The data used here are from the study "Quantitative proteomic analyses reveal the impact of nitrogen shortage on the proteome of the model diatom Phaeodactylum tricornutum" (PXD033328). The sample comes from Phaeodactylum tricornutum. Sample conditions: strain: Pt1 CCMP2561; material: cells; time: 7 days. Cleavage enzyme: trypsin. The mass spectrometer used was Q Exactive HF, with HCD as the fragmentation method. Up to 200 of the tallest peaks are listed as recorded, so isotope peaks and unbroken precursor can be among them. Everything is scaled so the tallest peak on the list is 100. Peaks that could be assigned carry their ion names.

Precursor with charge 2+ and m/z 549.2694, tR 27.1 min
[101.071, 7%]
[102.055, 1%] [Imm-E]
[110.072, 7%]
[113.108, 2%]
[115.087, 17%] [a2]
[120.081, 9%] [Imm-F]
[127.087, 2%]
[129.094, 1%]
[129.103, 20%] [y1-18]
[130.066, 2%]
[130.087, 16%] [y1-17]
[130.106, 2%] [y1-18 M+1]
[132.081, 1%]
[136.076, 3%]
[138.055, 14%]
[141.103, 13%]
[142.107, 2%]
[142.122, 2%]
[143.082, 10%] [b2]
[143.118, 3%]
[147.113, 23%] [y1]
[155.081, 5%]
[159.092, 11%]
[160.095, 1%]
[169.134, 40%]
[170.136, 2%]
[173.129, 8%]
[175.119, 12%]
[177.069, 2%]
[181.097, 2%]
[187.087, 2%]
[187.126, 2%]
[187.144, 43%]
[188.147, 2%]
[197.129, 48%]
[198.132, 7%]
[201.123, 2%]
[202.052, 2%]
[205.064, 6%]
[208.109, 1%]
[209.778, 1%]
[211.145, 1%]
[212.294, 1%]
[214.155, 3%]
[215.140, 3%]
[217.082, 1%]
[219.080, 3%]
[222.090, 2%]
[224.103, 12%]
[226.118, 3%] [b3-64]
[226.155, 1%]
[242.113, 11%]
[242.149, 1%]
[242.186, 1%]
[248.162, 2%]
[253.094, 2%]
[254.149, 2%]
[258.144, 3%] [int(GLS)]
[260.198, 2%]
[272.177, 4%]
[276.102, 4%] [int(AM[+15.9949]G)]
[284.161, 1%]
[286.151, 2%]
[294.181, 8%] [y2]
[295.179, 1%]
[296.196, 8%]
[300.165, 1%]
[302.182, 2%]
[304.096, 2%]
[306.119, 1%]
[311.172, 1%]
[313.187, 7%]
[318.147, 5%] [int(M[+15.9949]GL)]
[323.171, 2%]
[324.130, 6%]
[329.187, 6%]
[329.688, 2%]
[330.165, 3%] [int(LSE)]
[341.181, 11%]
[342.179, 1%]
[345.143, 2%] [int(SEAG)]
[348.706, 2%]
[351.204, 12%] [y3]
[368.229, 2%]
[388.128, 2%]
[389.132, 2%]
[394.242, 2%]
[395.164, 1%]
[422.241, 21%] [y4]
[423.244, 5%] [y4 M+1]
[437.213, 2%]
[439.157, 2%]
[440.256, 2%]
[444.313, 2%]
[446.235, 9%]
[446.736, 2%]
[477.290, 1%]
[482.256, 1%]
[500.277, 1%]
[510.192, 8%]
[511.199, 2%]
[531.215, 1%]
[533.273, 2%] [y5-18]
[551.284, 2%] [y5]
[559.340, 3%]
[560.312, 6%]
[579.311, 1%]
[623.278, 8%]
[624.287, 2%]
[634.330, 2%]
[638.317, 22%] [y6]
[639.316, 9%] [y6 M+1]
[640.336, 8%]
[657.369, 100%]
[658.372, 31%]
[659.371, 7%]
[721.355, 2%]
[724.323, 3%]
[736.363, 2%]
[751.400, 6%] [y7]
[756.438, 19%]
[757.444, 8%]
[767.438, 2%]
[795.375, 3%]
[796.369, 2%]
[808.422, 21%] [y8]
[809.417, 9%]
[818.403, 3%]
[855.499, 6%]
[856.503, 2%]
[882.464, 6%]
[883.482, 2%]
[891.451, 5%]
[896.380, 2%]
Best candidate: AAM[+15.9949]GLSEAGFK (confident)
Elemental formula: C47H76N12O16S; Calculated monoisotopic mass: 1096.5223 Da; Backbone bonds with an ion: 9 of 10; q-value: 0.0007; Source protein: FAD-dependent oxidoreductase 2 FAD-binding domain-containing protein (PTTT1_LOCUS43280, A0A8J9X7J2); Precursor neutral mass: 1096.524 Da; Residues the ladder does not order: none